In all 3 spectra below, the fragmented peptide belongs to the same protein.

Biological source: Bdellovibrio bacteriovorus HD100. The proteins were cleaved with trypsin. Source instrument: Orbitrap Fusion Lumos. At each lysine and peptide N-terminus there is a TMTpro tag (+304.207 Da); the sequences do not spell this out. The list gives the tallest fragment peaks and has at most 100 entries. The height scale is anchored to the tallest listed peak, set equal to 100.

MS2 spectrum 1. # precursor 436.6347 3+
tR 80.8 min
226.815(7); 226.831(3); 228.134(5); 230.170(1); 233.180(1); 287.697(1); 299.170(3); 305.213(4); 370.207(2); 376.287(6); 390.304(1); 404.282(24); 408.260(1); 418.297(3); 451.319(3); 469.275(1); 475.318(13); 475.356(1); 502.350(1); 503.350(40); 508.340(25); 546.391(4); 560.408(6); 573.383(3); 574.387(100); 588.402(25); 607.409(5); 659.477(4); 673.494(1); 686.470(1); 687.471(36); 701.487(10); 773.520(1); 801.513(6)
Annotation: y1 451.32, y2 508.34, y3 607.41, b1 418.30, b2 475.32, b3 588.40, b4 701.49, a1 390.30, a3 560.41, a4 673.49, whole tag 305.21
Sequence: LGLLVGK (prob. 0.95)

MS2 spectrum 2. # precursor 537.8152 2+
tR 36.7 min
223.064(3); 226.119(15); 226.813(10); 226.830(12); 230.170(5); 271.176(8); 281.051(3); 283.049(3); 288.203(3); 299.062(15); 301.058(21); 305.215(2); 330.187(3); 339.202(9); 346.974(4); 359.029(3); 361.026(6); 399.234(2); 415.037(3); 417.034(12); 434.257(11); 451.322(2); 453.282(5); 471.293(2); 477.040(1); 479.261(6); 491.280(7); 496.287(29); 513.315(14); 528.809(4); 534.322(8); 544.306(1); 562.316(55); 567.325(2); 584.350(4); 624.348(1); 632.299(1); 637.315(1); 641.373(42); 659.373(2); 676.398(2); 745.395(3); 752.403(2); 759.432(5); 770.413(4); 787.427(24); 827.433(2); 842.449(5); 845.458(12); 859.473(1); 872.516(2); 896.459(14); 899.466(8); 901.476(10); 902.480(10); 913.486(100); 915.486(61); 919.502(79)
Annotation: y2 288.20, y4 513.32, y5 584.35, y6 641.37, b1 434.26, b2 491.28, b3 562.32, b4 659.37, b5 787.43, y2-NH3 271.18, y3-NH3 399.23, y4-NH3 496.29, y5-NH3 567.33, y6-NH3 624.35, b3-H2O 544.31, a3 534.32, a5 759.43, p-H2O²⁺ 528.81, int GAP 226.12, int PQI 339.20, whole tag 305.22
Sequence: EGAPQIR (prob. 0.99)

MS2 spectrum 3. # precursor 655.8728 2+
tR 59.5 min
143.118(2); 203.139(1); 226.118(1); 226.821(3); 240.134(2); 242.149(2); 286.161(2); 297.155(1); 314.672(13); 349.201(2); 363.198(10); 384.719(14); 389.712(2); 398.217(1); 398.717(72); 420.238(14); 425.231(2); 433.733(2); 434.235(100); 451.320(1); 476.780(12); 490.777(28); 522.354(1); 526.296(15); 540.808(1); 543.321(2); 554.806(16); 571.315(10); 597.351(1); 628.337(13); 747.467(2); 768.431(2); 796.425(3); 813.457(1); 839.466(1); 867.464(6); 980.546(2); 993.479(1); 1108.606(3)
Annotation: y2 203.14, b2 571.32, b3 628.34, b5 796.43, b5²⁺ 398.72, b6 867.46, b6²⁺ 434.24, b7 980.55, b7²⁺ 490.78, b8²⁺ 526.30, b9 1108.61, b9²⁺ 554.81, y3-H2O 242.15, b5-H2O²⁺ 389.71, b6-H2O²⁺ 425.23, a2 543.32, a5 768.43, a6 839.47, int GPA 226.12, int PAA 240.13, int GPAA 297.16
Sequence: EHGPAALAGIA (prob. 0.99)

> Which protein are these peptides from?
ATP-dependent DNA helicase RecG (recG, Q6MKR1).

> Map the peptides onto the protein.
EGAPQIR (252-258), LGLLVGK (354-360), EHGPAALAGIA (691-701).

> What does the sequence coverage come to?
25 out of 701 residues (4%).